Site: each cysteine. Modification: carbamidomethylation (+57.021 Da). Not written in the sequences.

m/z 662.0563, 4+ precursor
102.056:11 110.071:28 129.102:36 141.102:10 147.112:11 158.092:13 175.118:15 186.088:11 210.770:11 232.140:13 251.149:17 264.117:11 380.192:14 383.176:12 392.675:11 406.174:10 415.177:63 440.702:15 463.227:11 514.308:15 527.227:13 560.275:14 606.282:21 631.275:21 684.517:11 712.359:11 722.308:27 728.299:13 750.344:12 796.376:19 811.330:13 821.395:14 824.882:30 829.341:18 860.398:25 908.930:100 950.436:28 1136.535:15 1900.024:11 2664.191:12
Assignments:
147.112: y1
821.395: y7
950.436: y8
1136.535: y10
796.376: y14²⁺
824.882: y15²⁺
860.398: y16²⁺
908.930: y17²⁺
606.282: y17³⁺
251.149: b2
380.192: b3
527.227: b4
264.117: b4²⁺
728.299: b6
829.341: b7
415.177: b7²⁺
129.102: y1-H2O
463.227: b4-CH4SO
811.330: b7-H2O
406.174: b7-H2O²⁺
102.056: immonium E
110.071: immonium H
Peptide call: HIEM(ox)SNTPAGPETQSVESDDTQKK
Reliability: 99%
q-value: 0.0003; Protein match: MLO-like protein (MLO, A0AAF6B1Z0); Protein positions: 525-548; Precursor neutral mass: 2644.196 Da; Stretches of unproven order: H1-I2, S5-N6, P11-Q14, S15-V16, S18-K23

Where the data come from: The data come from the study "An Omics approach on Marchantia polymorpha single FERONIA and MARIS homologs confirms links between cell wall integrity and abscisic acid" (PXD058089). Species: Marchantia polymorpha. Recorded for this sample: run type: fraction series; material: thallus with rhizoids; pooled conditions: Tak-1, Tak-2, Mpfer-1, Mpmri-1; extract: strong cation exchange fractionation; fraction: SCX fraction 7. Protease for the digest: trypsin. MS/MS on Q Exactive Plus, fragmentation by HCD.